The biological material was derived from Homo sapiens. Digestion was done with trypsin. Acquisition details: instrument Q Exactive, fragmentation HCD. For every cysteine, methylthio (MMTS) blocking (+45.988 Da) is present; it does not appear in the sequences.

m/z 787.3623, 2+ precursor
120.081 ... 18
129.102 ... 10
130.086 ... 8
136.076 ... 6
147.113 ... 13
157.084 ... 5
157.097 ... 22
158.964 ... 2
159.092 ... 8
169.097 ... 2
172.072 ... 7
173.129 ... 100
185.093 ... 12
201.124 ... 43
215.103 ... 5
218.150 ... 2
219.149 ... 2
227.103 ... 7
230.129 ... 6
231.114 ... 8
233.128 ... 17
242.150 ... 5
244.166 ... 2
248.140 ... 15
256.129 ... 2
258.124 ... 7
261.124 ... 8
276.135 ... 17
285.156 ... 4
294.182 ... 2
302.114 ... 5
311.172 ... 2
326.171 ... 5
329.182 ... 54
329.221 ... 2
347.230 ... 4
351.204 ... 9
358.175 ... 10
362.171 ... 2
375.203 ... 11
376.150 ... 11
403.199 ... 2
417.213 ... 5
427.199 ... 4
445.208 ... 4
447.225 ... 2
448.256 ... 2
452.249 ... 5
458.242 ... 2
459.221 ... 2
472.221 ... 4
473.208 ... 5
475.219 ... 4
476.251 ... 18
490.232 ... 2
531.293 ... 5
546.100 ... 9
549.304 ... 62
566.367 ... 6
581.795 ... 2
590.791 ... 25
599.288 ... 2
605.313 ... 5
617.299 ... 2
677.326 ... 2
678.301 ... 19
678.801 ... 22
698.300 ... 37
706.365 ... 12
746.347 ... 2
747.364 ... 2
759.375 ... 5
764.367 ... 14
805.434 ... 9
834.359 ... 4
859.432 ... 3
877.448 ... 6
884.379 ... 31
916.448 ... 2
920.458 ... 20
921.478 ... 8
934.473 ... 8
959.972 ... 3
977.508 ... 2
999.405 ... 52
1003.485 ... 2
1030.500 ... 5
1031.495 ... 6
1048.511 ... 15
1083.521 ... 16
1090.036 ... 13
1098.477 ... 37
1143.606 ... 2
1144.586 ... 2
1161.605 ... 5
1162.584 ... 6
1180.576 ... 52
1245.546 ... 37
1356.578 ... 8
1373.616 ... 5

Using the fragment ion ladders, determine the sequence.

The precursor appears at m/z 787.3623 with charge 2+; its neutral mass is 1572.710 Da.

Take water plus a proton (19.018) as the start and read the y series from the C-terminus:
y1 147.113: +128.095 = K
y2 294.182: +147.069 = F
y3 351.204: +57.022 = G
y4 452.249: +101.045 = T
y5 549.304: +97.055 = P
y6 698.300: +148.996 = C(+45.99)
y7 884.379: +186.079 = W
y8 999.405: +115.026 = D
y9 1098.477: +99.072 = V
y10 1245.546: +147.069 = F
y11 1373.616: +128.070 = Q
Final y -> MH+: 200.10 = possibly L/I + S, or T + V

For the b series, read from the N-terminus and start from a proton (1.007):
b2 201.124: +200.117 = possibly L/I + S, or T + V
b3 329.182: +128.058 = Q
b4 476.251: +147.069 = F

Combined: <gap 200.117>QFVDWCPTGFK. These steps give only the mass of each gap.

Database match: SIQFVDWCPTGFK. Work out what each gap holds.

The gap of 200.117 is SI, calculated 200.116.
The whole peptide comes to 1572.711 Da, against 1572.710 measured.

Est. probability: 0.99
Assigned peaks:
imm(F): 120.081
y1-H2O: 129.102
y1-NH3: 130.086
y1: 147.113
imm(W): 159.092
a2: 173.129
b2: 201.124
int. VD: 215.103
int. IQ: 242.150
int. QF-CO: 248.140
int. PTG: 256.129
int. QF: 276.135
y2: 294.182
int. DW: 302.114
b3-H2O: 311.172
b3: 329.182
y3: 351.204
int. FVD: 362.171
int. QFV: 375.203
int. PTGF: 403.199
a4: 448.256
y4: 452.249
b4-H2O: 458.242
b4-NH3: 459.221
b4: 476.251
int. QFVD: 490.232
y5-H2O: 531.293
y5: 549.304
y11-H2O++: 678.301
y11-H2O++ 13C: 678.801
y6: 698.300
y7: 884.379
y8: 999.405
y9: 1098.477
y10: 1245.546
y11-NH3: 1356.578
y11: 1373.616